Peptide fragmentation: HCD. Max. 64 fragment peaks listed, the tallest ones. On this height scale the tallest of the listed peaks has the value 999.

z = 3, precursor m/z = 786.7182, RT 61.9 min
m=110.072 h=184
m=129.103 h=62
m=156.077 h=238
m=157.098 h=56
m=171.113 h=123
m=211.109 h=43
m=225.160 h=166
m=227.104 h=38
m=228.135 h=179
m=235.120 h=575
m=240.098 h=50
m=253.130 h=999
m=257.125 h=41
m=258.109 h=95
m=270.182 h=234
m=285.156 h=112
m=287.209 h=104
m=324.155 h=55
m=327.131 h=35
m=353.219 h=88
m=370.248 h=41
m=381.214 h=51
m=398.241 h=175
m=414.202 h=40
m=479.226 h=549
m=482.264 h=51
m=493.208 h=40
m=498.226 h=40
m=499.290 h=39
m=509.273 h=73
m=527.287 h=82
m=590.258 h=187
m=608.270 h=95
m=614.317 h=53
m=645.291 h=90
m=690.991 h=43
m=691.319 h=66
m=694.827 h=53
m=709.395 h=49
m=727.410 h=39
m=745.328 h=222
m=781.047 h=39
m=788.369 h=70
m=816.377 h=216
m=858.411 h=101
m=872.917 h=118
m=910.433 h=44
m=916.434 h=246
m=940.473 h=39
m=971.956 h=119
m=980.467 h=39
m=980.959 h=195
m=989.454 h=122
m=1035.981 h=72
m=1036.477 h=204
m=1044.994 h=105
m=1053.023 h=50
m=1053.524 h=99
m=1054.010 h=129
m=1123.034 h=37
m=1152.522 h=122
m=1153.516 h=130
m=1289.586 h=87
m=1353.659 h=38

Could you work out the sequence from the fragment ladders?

Neutral precursor mass: 2357.133 Da, from m/z 786.7182 at charge 3+.

y series | from C-terminus | start H2O + H+ (19.018):
y1 156.077: +137.059 = H
y2 253.130: +97.053 = P
y4 479.226: +226.096 = a gap that fits E + P (order open)
y5 608.270: +129.044 = E
y6 745.328: +137.058 = H
y7 858.411: +113.083 = L/I
y8 989.454: +131.043 = M
y9 1152.522: +163.068 = Y
y10 1289.586: +137.064 = H
What is left from the last y ion to MH+: 1068.55 = a gap (residues unknown)

b series from the N-terminal end, starting value H+ (1.007):
b2 171.113: +170.106 = a gap that fits A + V, or G + L/I (order open)
b3 270.182: +99.069 = V
b4 398.241: +128.059 = Q
b5 527.287: +129.046 = tentatively E
b6 614.317: +87.030 = S
b7 727.410: +113.093 = L/I

Given the precursor mass, the b ion at 727.410 and the y ion at 1289.586 break bonds that are 342.15 apart: a gap (residues unknown)

So far the sequence reads [gap 170.106]VQ[gap 129.046]SL[gap 342.15]HYMLHE[gap 226.096]PH, with masses in place of the unread parts. Each L may be isoleucine.

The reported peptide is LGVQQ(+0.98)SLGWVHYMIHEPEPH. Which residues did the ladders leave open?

LG accounts for the 170.106 gap (calc. 170.106).
Q(+0.98) accounts for the 129.046 gap (calc. 129.043).
GWV accounts for the 342.15 gap (calc. 342.169).
PE accounts for the 226.096 gap (calc. 226.095).
The whole peptide comes to 2357.126 Da, against 2357.133 measured.

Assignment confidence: 98%
Interpreted peaks:
  156.077 y1
  253.130 y2
  479.226 y4
  608.270 y5
  745.328 y6
  858.411 y7
  989.454 y8
  1152.522 y9
  1289.586 y10
  645.291 y10 2+
  694.827 y11 2+
  816.377 y13 2+
  872.917 y14 2+
  916.434 y15 2+
  980.959 y16 2+
  1044.994 y17 2+
  1123.034 y19 2+
  171.113 b2
  270.182 b3
  398.241 b4
  527.287 b5
  614.317 b6
  727.410 b7
  940.473 b16 2+
  1053.524 b18 2+
  235.120 y2-H2O
  590.258 y5-H2O
  971.956 y16-H2O 2+
  1035.981 y17-H2O 2+
  1036.477 y17-NH3 2+
  381.214 b4-NH3
  509.273 b5-H2O
  709.395 b7-H2O
  980.467 b17-NH3 2+
  370.248 a4
  499.290 a5
  781.047 precursor-NH3 3+
  129.103 internal GV-CO
  157.098 internal GV
  227.104 internal EP
  228.135 internal VQ
  258.109 internal QQ(+0.98)
  285.156 internal GVQ
  324.155 internal PEP
  414.202 internal GVQQ(+0.98)
  493.208 internal HEPE
  110.072 imm(H)
  1153.516 y9 M+1